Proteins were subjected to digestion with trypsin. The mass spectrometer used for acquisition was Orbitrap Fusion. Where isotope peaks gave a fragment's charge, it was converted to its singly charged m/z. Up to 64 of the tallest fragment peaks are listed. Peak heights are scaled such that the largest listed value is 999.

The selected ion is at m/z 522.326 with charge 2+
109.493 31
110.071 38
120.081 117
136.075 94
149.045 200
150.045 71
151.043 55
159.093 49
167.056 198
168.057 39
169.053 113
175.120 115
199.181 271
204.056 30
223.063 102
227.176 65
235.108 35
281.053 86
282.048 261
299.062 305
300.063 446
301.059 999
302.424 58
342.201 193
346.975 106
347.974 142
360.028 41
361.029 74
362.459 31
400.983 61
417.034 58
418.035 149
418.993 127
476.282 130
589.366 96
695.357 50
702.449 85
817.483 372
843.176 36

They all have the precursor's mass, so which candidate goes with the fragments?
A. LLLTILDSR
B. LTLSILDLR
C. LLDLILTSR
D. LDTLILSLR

Option C: LLDLILTSR.

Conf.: near certain, 99%
Identified fragments: 175.120 is y1+ | 199.181 is a2+ | 227.176 is b2+ | 342.201 is b3+ | 476.282 is y4+ | 589.366 is y5+ | 702.449 is y6+ | 817.483 is y7+